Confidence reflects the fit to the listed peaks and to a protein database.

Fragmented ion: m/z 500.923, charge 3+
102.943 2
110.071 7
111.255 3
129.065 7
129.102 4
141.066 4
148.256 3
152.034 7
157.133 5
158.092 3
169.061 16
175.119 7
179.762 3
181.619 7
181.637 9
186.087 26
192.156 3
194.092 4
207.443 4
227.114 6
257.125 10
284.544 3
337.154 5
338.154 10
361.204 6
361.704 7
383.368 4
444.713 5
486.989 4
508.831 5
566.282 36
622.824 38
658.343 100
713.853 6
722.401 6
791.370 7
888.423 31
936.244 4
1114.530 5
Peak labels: 175.119: y1; 791.370: y6; 888.423: y7; 444.713: y7++; 566.282: y9++; 622.824: y10++; 658.343: y11++; 186.087: b2; 257.125: b3; 1114.530: y9-NH3; 713.853: y12-NH3++; 169.061: b2-NH3; 158.092: a2
Peptide candidates:
1) GQAISRPPAWMMR | 99%
PTMs: none
Molecular formula: C65H105N21O16S2
Monoisotopic mass: 1499.7490 Da
Bond coverage: 6 of 12
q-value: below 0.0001
Measured neutral mass: 1499.747 Da
Residues the ladder does not order: G1-Q2, S5-R6, P8-M12

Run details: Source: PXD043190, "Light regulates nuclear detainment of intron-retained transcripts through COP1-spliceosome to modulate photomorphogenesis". Species: Arabidopsis thaliana. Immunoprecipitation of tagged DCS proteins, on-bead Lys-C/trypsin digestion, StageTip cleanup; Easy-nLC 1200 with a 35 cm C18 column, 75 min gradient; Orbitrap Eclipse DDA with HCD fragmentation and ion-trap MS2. The sample: genotype: DCS1 overexpression (YFP tag); treatment: immunoprecipitation bait DCS1 (YFP tag). Proteins were digested with trypsin. Precursor fragmentation: HCD.